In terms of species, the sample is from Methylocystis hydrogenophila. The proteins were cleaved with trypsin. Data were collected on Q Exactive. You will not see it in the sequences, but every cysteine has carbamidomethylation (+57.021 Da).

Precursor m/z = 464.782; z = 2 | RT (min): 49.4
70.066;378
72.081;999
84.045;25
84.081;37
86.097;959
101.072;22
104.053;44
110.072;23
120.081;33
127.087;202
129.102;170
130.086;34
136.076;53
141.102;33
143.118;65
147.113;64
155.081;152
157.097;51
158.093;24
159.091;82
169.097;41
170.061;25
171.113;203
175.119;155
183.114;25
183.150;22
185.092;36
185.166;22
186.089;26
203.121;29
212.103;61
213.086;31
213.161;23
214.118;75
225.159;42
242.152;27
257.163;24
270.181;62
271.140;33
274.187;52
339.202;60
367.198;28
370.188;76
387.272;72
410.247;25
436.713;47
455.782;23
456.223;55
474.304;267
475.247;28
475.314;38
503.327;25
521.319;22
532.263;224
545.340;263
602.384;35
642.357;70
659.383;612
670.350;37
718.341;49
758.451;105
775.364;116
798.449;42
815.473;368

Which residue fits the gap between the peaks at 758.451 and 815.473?
The spacing comes out at 57.022. That corresponds to glycine (G), residue mass 57.021.

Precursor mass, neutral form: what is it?
Applying (m/z − 1.00728) × 2 yields 927.549 Da.

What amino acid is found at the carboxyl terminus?
Arginine [R].

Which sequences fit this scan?
LGVNASLVR
ID confidence: confident
Runners-up: none close

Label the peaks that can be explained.
72.081: imm. V
86.097: imm. L/I
129.102: internal-GV-CO
143.118: a(2)
157.097: internal-GV
158.093: y(1)-NH3
171.113: b(2)
175.119: y(1)
185.166: internal-LV-CO
186.089: internal-NA
213.161: internal-LV
214.118: internal-VN
257.163: y(2)-NH3
270.181: b(3)
271.140: internal-GVN
274.187: y(2)
367.198: b(4)-NH3
387.272: y(3)
474.304: y(4)
545.340: y(5)
642.357: y(6)-NH3
659.383: y(6)
758.451: y(7)
798.449: y(8)-NH3
815.473: y(8)
Another precursor seems to contribute: GPGWGGGWR (2+), giving b(2) 155.081, b(3) 212.103, y(5) 532.263, y(6) 718.341, y(7) 775.364